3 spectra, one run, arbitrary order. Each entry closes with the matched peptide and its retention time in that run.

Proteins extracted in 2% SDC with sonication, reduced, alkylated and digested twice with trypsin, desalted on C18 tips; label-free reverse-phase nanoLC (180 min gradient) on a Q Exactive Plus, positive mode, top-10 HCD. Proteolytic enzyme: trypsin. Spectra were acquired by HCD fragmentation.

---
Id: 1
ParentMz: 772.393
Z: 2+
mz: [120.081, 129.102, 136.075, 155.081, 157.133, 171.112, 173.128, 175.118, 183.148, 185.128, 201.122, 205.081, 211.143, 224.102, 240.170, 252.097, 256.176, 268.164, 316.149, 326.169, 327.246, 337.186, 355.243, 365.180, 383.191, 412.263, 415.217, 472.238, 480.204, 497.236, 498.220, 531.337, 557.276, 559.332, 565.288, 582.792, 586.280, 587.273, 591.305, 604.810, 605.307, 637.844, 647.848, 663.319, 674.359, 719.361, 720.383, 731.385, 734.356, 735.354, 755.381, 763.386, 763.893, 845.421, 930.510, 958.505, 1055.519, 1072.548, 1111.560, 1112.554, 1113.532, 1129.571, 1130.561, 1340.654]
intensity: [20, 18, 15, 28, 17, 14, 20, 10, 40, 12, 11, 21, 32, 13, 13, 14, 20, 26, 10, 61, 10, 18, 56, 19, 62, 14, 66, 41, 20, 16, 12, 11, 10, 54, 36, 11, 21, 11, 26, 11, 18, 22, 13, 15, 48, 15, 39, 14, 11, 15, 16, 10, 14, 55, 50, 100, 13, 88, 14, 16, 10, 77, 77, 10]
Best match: RVVGFN(+0.98)GNINGPLDA (99%)
Ion assignments:
mz,ion
958.505,b9
1072.548,b10
1129.571,b11
415.217,y4
383.191,internal GPLD
326.169,internal PLD
355.243,b3
845.421,b8
559.332,b5
930.510,a9
674.359,b6
472.238,y5
183.148,internal PL-28
565.288,b11(2+)
211.143,internal PL
155.081,internal GP
268.164,internal GPL
205.081,y2
586.280,y6
256.176,b2
120.081,imm F
605.307,b12-17(2+)
1112.554,b11-18 13C
719.361,b14-17(2+)
731.385,b7
412.263,b4
1111.560,b11-18
763.893,precursor-18(2+) 13C
1055.519,b10-17
531.337,a5
604.810,b12-18(2+)
763.386,precursor-18(2+)
327.246,a3
Recorded at 168.5 min

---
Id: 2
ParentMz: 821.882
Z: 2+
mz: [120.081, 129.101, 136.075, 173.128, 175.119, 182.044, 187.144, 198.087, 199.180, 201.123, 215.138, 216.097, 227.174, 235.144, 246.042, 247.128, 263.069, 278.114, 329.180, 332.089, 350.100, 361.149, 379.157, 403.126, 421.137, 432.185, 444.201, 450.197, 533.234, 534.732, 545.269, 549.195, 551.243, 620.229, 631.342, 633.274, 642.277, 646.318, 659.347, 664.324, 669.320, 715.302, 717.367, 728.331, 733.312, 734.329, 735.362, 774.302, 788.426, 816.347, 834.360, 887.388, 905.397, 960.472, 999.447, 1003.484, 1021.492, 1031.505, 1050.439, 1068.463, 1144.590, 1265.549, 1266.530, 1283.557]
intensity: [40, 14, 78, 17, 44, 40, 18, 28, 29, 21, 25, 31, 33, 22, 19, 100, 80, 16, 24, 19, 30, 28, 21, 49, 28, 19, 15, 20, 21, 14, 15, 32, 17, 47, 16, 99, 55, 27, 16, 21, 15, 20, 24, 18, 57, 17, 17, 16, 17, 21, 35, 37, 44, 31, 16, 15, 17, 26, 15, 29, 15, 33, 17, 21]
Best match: DM(+15.99)SAQALTAYNTLLD (99%)
Ion assignments:
mz,ion
247.128,y2
263.069,b2
136.075,imm Y
733.312,b7
403.126,b4-18
620.229,b6
905.397,b9
887.388,b9-18
834.360,b8
1265.549,b12-18
227.174,internal LL
549.195,b5
216.097,internal NT
350.100,b3
1068.463,b10
199.180,internal LL-28
198.087,internal NT-18
421.137,b4
361.149,internal YNT-18
215.138,internal LT
329.180,internal NTL
1283.557,b12
816.347,b8-18
379.157,internal YNT
450.197,internal TAYN
715.302,b7-18
332.089,b3-18
187.144,internal LT-28
1266.530,b12-17
278.114,internal YN
669.320,b7-64
Recorded at 200.4 min

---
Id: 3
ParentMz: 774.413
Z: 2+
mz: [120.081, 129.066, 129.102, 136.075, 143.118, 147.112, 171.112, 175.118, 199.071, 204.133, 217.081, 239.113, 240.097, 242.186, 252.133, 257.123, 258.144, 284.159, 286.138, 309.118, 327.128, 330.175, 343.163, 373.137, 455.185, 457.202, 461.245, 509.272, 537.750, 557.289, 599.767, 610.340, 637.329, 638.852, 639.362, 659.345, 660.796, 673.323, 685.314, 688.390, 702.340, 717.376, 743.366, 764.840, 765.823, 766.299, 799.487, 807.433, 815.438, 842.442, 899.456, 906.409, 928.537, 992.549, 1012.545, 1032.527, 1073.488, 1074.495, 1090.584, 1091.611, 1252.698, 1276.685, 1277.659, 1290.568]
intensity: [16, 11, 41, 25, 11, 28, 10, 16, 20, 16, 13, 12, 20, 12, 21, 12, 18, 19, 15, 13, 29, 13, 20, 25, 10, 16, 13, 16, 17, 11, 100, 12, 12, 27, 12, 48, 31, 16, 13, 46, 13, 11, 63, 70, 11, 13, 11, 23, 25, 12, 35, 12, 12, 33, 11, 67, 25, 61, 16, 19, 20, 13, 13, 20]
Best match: GDVGGAVK(+57.02)AVQSFQK (90%)
Ion assignments:
mz,ion
688.390,y13(2+)
129.102,y1-18
992.549,y8
147.112,y1
638.852,y12(2+)
807.433,y7
1091.611,y9
258.144,y2-17
509.272,y4
457.202,b6
120.081,imm F
1276.685,y12
610.340,y11(2+)
637.329,y5
Recorded at 133.4 min